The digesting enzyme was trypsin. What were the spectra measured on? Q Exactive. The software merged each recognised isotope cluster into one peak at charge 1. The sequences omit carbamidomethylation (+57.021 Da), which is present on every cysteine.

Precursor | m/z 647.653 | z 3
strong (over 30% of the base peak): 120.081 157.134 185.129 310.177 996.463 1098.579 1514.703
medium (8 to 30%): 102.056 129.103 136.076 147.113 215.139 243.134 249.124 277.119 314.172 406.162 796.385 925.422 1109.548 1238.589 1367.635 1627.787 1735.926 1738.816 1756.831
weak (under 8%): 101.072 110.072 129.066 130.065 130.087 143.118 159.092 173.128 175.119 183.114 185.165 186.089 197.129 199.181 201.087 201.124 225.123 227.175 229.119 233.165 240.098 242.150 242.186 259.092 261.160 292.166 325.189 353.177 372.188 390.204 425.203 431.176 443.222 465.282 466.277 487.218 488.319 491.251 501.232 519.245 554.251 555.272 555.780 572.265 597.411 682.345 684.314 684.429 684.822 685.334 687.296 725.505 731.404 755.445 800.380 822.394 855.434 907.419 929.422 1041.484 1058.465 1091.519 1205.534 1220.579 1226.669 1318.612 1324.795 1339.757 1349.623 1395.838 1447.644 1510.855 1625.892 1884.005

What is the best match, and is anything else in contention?
ALELFEELAENKEDYK
Posterior probability: 0.99

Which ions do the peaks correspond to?
E immonium at 102.06 | F immonium at 120.08 | y1-18 at 129.10 | y1-17 at 130.09 | Y immonium at 136.08 | y1 at 147.11 | a2 at 157.13 | b2 at 185.13 | int(AE) at 201.09 | int(LE-28) at 215.14 | int(LE-18) at 225.12 | int(LF-28) at 233.17 | int(LE) at 243.13 | int(FE-28) at 249.12 | int(EE) at 259.09 | int(LF) at 261.16 | int(FE) at 277.12 | y2-18 at 292.17 | y2 at 310.18 | b3 at 314.17 | int(ENK) at 372.19 | int(ELF) at 390.20 | int(FEE) at 406.16 | y3 at 425.20 | int(AENK) at 443.22 | int(NKED) at 487.22 | int(ENKE) at 501.23 | int(ELFE) at 519.25 | y4 at 554.25 | y5 at 682.35 | y6 at 796.39 | y7-18 at 907.42 | y7 at 925.42 | y8 at 996.46 | y9 at 1109.55 | y10-18 at 1220.58 | y10 at 1238.59 | y11-18 at 1349.62 | y11 at 1367.64 | y12 at 1514.70 | y13 at 1627.79 | y14-18 at 1738.82 | y14 at 1756.83

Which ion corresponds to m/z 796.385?
The peak at m/z 796.385 comes from y6, that is, the last 6 residues (NKEDYK), charge 1+.